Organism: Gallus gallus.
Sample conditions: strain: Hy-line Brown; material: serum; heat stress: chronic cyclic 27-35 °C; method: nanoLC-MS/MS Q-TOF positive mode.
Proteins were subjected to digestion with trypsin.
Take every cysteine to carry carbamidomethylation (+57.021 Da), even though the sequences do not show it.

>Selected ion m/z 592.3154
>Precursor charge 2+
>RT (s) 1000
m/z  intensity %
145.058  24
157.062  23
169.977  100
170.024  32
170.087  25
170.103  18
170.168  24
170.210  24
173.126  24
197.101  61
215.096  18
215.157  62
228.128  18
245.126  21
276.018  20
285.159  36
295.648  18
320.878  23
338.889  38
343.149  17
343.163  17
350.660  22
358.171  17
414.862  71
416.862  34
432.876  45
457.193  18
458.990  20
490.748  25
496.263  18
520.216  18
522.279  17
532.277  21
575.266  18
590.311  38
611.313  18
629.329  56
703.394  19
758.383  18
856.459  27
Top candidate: VDLVQPPYPR
Est. probability: 90%
Mods: none
Formula: C55H86N14O15
Calculated mass: 1182.6397 Da
Error: -19.8 ppm
Bonds covered: 4 of 9
Protein match: Vitronectin (VTN, O12945)
Peak labels:
215.10 b2
532.28 y4
629.33 y5
856.46 y7